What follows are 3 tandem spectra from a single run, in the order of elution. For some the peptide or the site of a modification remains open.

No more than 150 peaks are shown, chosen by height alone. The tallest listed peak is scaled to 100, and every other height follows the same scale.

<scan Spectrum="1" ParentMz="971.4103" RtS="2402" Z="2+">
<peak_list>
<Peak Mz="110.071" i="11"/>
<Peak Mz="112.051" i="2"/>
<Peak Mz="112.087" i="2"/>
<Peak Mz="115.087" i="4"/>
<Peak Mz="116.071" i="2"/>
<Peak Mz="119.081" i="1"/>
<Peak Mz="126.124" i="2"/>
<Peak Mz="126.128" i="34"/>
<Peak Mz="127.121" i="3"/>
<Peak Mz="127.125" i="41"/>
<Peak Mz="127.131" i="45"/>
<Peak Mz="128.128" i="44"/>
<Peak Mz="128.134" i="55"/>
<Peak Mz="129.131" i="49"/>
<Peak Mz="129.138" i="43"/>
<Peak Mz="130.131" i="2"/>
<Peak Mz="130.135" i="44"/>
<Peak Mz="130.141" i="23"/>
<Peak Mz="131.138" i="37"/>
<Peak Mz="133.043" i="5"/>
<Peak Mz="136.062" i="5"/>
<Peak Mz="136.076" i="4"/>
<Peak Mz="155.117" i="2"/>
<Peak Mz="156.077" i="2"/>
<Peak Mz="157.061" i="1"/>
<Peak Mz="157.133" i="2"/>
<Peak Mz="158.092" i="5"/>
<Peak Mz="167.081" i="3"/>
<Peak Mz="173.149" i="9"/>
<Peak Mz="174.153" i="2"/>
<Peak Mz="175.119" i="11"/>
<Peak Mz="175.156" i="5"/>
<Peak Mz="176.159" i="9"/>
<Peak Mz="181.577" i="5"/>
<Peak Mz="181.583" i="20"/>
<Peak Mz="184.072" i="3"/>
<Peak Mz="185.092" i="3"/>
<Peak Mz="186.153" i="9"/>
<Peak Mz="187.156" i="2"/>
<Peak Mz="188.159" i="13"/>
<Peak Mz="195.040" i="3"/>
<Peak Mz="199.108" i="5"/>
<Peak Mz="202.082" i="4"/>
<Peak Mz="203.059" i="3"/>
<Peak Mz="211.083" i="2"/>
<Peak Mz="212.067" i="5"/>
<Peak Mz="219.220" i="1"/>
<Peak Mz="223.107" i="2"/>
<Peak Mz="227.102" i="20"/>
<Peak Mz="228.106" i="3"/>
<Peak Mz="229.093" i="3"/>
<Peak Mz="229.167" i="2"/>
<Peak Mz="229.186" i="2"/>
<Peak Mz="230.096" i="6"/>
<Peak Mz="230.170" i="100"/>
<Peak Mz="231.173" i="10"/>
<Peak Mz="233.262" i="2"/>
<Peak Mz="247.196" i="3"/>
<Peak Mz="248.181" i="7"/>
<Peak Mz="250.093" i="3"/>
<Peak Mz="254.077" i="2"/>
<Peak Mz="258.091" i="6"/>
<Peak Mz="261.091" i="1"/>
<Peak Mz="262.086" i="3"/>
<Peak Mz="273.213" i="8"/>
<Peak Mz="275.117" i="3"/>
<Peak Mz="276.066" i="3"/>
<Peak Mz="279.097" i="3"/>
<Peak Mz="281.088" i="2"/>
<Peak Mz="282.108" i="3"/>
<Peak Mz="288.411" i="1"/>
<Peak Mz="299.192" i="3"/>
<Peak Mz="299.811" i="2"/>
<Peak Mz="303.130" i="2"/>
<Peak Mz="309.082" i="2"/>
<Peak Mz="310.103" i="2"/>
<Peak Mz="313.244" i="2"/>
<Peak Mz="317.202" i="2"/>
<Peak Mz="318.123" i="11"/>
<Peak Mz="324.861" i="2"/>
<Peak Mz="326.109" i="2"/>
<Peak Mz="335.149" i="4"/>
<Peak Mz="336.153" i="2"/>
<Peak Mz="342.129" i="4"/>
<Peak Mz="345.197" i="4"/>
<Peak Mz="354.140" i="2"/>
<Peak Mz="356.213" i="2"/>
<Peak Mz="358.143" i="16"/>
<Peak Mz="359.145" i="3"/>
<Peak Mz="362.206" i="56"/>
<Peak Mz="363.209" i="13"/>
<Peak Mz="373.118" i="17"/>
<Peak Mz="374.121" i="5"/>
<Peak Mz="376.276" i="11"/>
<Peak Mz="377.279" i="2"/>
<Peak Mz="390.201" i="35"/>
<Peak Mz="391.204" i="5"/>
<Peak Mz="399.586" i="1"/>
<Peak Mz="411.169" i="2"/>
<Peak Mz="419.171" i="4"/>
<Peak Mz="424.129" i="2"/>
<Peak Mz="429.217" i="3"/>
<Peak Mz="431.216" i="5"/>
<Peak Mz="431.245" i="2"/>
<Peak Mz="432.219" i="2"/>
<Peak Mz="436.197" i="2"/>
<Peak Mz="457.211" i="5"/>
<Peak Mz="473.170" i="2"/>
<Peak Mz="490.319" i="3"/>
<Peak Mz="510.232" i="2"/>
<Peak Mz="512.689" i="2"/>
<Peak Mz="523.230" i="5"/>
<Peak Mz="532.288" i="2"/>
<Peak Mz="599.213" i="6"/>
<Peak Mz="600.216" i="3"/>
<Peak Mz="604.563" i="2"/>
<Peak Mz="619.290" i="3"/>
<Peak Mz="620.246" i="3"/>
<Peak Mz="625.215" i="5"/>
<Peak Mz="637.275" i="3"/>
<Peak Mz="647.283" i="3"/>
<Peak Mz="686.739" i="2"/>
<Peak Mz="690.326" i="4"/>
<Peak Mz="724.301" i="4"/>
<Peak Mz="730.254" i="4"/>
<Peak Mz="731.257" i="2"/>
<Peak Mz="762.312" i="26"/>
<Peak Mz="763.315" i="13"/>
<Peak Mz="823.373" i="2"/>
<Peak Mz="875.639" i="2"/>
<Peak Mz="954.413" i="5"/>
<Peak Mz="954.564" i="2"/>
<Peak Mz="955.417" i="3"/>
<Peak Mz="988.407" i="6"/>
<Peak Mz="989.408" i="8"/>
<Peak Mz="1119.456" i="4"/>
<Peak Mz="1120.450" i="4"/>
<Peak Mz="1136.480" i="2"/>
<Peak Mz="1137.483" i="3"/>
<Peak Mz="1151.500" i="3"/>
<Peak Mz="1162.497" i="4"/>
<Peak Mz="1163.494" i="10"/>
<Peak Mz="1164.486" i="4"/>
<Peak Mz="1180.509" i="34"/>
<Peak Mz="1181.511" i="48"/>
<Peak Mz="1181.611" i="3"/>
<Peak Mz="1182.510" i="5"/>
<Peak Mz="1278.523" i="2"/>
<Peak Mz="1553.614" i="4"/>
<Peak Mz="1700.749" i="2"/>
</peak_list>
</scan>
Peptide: (tmt)-C(cam)PC(cam)DPEMVSNSTC(cam)R [0.99]
Observed mass: 1940.806 Da
Labelled peaks: 112.087 (R-NH3 immonium), 126.124 (tag reporter), 126.128 (tag reporter), 127.121 (tag reporter), 127.125 (tag reporter), 127.131 (tag reporter), 128.128 (tag reporter), 128.134 (tag reporter), 129.131 (tag reporter), 129.138 (tag reporter), 130.131 (tag reporter), 130.135 (tag reporter), 130.141 (tag reporter), 131.138 (tag reporter), 133.043 (C(cam) immonium), 158.092 (y1-NH3), 175.119 (y1), 230.170 (intact tag), 231.173 (intact tag 13C), 303.130 (internal-NST), 318.123 (y2-NH3), 335.149 (y2), 336.153 (y2 13C), 342.129 (internal-DPE), 358.143 (internal-PEM), 359.145 (internal-PEM 13C), 362.206 (a1), 363.209 (a1 13C), 373.118 (internal-PC(cam)D), 374.121 (internal-PC(cam)D 13C), 390.201 (b1), 391.204 (b1 13C), 419.171 (y3-NH3), 436.197 (y3), 457.211 (internal-PEMV), 473.170 (internal-DPEM), 523.230 (y4), 599.213 (internal-PC(cam)DPE), 600.216 (internal-PC(cam)DPE 13C), 619.290 (a3), 620.246 (y5-NH3), 637.275 (y5), 647.283 (b3), 724.301 (y6), 730.254 (internal-PC(cam)DPEM), 731.257 (internal-PC(cam)DPEM 13C), 762.312 (b4), 763.315 (b4 13C), 823.373 (y7), 954.413 (y8), 955.417 (y8 13C), 988.407 (b6), 1119.456 (b7), 1120.450 (b7 13C), 1162.497 (y10-H2O), 1180.509 (y10), 1181.511 (y10 13C), 1182.510 (y10 13C2)

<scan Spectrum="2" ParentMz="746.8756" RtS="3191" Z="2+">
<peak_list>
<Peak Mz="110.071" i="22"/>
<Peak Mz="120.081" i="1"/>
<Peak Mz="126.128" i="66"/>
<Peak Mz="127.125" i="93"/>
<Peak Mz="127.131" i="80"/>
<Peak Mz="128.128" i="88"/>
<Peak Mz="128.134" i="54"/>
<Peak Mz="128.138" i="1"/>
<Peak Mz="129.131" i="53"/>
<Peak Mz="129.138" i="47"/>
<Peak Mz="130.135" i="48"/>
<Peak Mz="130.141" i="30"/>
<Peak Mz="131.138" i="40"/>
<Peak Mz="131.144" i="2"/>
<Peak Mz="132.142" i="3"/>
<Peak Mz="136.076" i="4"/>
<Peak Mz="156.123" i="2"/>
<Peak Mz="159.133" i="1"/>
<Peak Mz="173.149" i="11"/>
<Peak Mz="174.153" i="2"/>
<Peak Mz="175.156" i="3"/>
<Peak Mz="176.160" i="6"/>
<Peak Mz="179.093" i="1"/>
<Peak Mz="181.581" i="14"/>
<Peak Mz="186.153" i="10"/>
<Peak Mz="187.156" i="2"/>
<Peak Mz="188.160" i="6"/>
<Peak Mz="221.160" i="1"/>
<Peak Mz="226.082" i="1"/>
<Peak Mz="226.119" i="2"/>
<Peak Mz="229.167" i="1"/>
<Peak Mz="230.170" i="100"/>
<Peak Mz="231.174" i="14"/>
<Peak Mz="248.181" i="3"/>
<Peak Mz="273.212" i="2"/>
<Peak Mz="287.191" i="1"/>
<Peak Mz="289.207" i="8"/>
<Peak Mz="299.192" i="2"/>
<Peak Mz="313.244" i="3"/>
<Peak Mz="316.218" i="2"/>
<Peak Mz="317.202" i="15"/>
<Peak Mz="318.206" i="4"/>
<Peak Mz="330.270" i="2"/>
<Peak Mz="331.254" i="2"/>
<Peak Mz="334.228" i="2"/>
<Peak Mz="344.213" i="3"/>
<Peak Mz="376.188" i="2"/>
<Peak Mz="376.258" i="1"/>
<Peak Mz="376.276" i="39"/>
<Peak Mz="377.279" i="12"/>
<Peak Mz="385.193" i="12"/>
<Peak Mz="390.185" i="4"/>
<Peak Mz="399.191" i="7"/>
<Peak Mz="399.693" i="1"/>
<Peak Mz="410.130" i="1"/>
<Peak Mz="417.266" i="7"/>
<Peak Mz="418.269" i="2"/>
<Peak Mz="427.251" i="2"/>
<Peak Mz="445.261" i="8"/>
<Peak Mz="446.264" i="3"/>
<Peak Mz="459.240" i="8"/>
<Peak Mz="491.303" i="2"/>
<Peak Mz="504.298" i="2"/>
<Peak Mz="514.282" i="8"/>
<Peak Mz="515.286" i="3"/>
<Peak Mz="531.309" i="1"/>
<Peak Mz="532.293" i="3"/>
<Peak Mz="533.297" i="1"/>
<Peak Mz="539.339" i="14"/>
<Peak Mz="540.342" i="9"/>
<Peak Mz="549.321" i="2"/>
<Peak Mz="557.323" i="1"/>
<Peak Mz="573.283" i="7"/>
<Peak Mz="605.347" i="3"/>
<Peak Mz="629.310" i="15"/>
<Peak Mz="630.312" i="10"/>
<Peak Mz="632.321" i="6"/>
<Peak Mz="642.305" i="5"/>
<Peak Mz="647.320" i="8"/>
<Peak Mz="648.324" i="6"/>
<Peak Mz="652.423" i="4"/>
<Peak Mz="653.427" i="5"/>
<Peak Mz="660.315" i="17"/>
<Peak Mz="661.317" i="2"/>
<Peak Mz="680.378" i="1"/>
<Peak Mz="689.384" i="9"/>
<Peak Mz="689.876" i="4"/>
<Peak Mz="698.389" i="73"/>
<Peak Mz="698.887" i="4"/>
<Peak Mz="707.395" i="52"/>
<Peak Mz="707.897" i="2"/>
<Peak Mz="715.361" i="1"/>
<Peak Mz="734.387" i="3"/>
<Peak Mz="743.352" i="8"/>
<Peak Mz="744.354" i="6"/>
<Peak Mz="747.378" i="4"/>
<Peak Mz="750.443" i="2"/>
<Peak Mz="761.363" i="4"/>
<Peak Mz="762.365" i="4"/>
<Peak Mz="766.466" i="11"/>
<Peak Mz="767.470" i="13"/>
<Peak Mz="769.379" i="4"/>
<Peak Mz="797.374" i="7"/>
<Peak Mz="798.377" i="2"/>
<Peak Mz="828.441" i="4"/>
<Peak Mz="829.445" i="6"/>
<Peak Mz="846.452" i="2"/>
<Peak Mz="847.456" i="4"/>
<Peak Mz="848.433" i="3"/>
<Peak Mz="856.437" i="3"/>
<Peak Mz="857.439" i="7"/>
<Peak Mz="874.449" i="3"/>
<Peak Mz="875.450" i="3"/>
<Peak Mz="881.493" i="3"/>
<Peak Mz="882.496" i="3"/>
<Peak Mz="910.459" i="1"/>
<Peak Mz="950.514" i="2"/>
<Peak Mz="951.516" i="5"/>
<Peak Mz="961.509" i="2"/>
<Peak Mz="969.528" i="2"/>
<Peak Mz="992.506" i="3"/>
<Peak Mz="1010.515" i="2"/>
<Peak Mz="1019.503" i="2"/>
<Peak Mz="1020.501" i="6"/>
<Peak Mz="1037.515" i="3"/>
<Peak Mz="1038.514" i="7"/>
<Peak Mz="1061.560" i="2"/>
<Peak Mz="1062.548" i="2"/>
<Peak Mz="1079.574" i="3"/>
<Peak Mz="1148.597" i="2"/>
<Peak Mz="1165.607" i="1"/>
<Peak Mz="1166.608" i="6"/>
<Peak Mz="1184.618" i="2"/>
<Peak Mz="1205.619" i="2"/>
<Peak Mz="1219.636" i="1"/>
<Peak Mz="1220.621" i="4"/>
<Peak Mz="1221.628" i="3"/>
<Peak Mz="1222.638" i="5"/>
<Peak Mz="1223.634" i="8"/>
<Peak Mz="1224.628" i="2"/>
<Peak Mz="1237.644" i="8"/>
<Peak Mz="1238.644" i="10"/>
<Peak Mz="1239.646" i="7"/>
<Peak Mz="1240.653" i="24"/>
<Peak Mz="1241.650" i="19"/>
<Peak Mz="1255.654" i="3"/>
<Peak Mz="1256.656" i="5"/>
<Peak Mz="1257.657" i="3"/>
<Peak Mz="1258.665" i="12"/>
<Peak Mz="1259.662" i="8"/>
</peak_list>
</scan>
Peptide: (tmt)-SQS(ph)DNLYK(tmt) [0.99]
Observed mass: 1491.737 Da
Labelled peaks: 126.128 (tag reporter), 127.125 (tag reporter), 127.131 (tag reporter), 128.128 (tag reporter), 128.134 (tag reporter), 128.138 (tag reporter), 129.131 (tag reporter), 129.138 (tag reporter), 130.135 (tag reporter), 130.141 (tag reporter), 131.138 (tag reporter), 131.144 (tag reporter), 132.142 (tag reporter 13C), 136.076 (Y immonium), 230.170 (intact tag), 231.174 (intact tag 13C), 289.207 (a1), 317.202 (b1), 318.206 (b1 13C), 376.276 (y1), 377.279 (y1 13C), 417.266 (a2), 418.269 (a2 13C), 427.251 (b2-H2O), 445.261 (b2), 446.264 (b2 13C), 514.282 (b3-H3PO4), 515.286 (b3-H3PO4 13C), 539.339 (y2), 540.342 (y2 13C), 629.310 (b4-H3PO4), 630.312 (b4-H3PO4 13C), 652.423 (y3), 743.352 (b5-H3PO4), 744.354 (b5-H3PO4 13C), 766.466 (y4), 856.437 (b6-H3PO4), 881.493 (y5), 882.496 (y5 13C), 950.514 (y6-H3PO4), 1019.503 (b7-H3PO4)

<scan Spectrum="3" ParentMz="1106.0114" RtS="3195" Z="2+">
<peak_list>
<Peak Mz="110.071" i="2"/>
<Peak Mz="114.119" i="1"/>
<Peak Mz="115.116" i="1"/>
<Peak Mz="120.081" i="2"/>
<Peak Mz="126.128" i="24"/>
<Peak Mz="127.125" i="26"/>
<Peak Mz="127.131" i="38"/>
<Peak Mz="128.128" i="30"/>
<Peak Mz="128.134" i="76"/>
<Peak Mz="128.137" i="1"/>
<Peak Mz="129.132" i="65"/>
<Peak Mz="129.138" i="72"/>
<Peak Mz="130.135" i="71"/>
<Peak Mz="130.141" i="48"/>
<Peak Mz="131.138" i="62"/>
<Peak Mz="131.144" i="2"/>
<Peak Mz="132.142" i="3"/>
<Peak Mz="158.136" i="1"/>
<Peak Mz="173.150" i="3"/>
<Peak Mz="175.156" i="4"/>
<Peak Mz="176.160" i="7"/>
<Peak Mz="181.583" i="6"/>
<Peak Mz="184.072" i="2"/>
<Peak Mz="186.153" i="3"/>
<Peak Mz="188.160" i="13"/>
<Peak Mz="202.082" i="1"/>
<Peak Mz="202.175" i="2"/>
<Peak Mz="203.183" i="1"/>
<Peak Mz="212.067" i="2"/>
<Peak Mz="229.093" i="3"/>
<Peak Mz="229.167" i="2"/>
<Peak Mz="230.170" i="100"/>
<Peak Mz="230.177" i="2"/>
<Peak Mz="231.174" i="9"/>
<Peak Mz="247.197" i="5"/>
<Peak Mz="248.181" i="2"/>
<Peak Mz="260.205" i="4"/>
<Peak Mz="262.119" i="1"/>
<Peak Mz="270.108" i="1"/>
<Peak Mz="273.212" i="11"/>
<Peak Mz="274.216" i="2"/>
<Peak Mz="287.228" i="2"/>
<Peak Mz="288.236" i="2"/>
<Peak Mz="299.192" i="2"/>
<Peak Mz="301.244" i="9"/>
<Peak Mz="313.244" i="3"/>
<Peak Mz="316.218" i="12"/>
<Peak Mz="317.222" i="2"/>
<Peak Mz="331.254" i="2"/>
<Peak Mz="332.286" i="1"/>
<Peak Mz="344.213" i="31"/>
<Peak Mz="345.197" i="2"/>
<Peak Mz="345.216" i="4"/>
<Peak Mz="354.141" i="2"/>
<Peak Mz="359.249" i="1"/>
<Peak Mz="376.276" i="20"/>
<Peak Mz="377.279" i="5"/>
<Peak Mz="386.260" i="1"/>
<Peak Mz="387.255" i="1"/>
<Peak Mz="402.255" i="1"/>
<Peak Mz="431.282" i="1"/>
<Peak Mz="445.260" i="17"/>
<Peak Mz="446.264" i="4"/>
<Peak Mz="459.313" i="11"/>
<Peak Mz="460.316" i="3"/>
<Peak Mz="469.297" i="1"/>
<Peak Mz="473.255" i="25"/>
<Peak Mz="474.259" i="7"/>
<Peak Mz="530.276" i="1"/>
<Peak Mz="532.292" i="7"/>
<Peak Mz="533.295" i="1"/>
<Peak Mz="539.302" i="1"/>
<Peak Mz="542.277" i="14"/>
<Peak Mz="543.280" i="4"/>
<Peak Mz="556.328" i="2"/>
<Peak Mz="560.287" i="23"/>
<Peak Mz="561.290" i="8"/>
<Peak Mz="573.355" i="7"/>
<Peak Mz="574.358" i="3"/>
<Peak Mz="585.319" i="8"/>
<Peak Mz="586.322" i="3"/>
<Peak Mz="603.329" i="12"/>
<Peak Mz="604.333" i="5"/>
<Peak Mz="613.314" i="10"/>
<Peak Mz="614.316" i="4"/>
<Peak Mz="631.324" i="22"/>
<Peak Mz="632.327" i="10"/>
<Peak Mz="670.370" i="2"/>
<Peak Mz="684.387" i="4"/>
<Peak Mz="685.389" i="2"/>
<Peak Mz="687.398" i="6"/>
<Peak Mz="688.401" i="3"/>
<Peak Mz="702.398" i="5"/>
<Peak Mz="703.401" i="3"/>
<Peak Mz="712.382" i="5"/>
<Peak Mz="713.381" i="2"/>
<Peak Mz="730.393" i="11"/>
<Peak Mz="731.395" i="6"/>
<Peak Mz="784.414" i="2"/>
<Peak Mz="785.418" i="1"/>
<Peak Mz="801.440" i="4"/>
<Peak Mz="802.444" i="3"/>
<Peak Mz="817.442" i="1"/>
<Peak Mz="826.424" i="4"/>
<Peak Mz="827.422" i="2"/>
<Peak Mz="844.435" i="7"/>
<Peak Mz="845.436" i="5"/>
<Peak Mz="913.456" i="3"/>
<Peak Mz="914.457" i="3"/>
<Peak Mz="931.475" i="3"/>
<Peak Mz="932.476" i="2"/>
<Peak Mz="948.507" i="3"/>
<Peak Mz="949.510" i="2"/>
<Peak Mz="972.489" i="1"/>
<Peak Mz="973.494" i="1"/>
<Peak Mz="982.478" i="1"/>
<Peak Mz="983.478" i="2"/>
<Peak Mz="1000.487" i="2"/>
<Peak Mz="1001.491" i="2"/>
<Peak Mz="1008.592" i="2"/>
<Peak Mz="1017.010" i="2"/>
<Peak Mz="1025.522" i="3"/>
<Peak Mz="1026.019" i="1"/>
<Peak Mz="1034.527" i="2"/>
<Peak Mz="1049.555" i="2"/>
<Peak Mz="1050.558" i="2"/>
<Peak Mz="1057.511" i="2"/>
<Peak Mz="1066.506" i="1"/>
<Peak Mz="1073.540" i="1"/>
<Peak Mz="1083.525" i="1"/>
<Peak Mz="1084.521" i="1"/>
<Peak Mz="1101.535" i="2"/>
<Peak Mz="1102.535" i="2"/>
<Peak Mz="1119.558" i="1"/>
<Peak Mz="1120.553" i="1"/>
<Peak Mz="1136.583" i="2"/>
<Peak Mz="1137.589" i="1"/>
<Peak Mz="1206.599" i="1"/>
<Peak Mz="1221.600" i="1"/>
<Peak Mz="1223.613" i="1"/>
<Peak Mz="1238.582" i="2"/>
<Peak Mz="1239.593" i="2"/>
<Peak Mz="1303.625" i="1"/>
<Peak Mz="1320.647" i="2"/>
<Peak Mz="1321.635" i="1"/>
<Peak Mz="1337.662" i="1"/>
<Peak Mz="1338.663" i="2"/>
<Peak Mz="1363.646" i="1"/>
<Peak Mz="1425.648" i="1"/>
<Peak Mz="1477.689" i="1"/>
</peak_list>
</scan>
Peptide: (tmt)-NESAVNSS(ph)TFNNNM(ox)K(tmt) [0.60]; or (tmt)-NESAVNS(ph)STFNNNM(ox)K(tmt) [0.20]; or (tmt)-NESAVNSST(ph)FNNNM(ox)K(tmt) [0.15]
The doubt is over which residue is modified.
Observed mass: 2210.008 Da
Labelled peaks, assuming the first: 120.081 (F immonium), 126.128 (tag reporter), 127.125 (tag reporter), 127.131 (tag reporter), 128.128 (tag reporter), 128.134 (tag reporter), 128.137 (tag reporter), 129.132 (tag reporter), 129.138 (tag reporter), 130.135 (tag reporter), 130.141 (tag reporter), 131.138 (tag reporter), 131.144 (tag reporter), 132.142 (tag reporter 13C), 184.072 (internal-NS-H2O), 202.082 (internal-NS), 229.093 (internal-NN), 230.170 (intact tag), 231.174 (intact tag 13C), 262.119 (internal-FN), 316.218 (a1), 317.222 (a1 13C), 344.213 (b1), 345.216 (b1 13C), 359.249 (y1-NH3), 376.276 (y1), 377.279 (y1 13C), 445.260 (a2), 446.264 (a2 13C), 459.313 (y2-CH4SO), 460.316 (y2-CH4SO 13C), 473.255 (b2), 474.259 (b2 13C), 532.292 (a3), 533.295 (a3 13C), 542.277 (b3-H2O), 543.280 (b3-H2O 13C), 560.287 (b3), 561.290 (b3 13C), 573.355 (y3-CH4SO), 574.358 (y3-CH4SO 13C), 603.329 (a4), 604.333 (a4 13C), 613.314 (b4-H2O), 614.316 (b4-H2O 13C), 631.324 (b4), 632.327 (b4 13C), 687.398 (y4-CH4SO), 688.401 (y4-CH4SO 13C), 702.398 (a5), 703.401 (a5 13C), 712.382 (b5-H2O), 713.381 (b5-H2O 13C), 730.393 (b5), 731.395 (b5 13C), 801.440 (y5-CH4SO), 802.444 (y5-CH4SO 13C), 826.424 (b6-H2O), 827.422 (b6-H2O 13C), 844.435 (b6), 845.436 (b6 13C), 913.456 (b7-H2O), 914.457 (b7-H2O 13C), 931.475 (b7), 932.476 (b7 13C), 948.507 (y6-CH4SO), 949.510 (y6-CH4SO 13C), 1000.487 (b8-H3PO4), 1001.491 (b8-H3PO4 13C), 1049.555 (y7-CH4SO), 1050.558 (y7-CH4SO 13C), 1101.535 (b9-H3PO4), 1102.535 (b9-H3PO4 13C)

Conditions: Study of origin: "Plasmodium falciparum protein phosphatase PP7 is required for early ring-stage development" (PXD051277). Organism of origin: Plasmodium falciparum 3D7. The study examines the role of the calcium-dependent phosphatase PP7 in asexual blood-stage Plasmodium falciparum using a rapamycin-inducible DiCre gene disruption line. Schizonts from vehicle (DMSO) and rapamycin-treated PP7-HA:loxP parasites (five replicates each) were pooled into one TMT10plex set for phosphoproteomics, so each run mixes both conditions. Sample conditions: strain: 3D7 DiCre PP7-HA:loxP; material: schizonts (saponin-lysed parasite pellet); medium: RPMI 1640 with Albumax II in human erythrocytes; extract: SMOAC phosphopeptide enrichment, basic reversed-phase fractionation; tmt channels: vehicle (DMSO) vs rapamycin-induced PP7 disruption, 5 each; fraction: fraction 4. Enzyme: trypsin. Spectra were recorded on Orbitrap Eclipse using HCD fragmentation.